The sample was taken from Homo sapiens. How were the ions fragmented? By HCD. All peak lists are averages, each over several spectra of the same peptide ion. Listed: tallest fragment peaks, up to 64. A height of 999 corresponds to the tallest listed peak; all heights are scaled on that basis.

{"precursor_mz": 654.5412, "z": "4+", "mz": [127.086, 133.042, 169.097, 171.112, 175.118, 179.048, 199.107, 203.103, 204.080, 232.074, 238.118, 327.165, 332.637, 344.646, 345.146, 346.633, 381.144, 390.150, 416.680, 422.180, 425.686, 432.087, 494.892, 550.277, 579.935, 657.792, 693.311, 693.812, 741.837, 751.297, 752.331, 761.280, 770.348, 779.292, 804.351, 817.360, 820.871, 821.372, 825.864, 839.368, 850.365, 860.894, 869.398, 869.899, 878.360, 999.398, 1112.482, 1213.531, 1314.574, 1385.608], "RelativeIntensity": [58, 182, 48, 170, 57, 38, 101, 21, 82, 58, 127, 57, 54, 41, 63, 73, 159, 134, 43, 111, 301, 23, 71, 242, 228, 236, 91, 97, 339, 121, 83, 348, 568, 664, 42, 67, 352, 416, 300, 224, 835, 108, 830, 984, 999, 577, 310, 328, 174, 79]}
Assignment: C[Carbamidomethyl]ASRGC[Carbamidomethyl]SVPTGPATTIC[Carbamidomethyl]SSDKSC[Carbamidomethyl]R (99%)
Modified residues: carbamidomethylation on C1, carbamidomethylation on C6, carbamidomethylation on C17 and carbamidomethylation on C23 | Molecular formula: C100H171N35O39S4 | Explained intensity: 89% | Cleavages seen: 17 of 23 | Source protein: Keratin-associated protein 3-3 (KRTAP3-3, Q9BYR6) | Species: Homo sapiens
What each peak is:
a1: 133.042
internal PA: 169.097
internal PT-CO: 171.112
y1: 175.118
internal PT: 199.107
internal TT: 203.103
a2: 204.080
b2: 232.074
internal TGPA: 327.165
b6^2: 346.633
b7-H2O^2: 381.144
b7^2: 390.150
y3: 422.180
y13^3: 494.892
y4: 550.277
y16^3: 579.935
y11^2: 657.792
y12^2: 693.311
y12^2 M+1: 693.812
y13^2: 741.837
a7: 751.297
y6: 752.331
b7-H2O: 761.280
y14^2: 770.348
b7: 779.292
y15^2: 820.871
y15^2 M+1: 821.372
y7: 839.368
a8: 850.365
y16^2: 869.398
y16^2 M+1: 869.899
b8: 878.360
y8: 999.398
y9: 1112.482
y10: 1213.531
y11: 1314.574
y12: 1385.608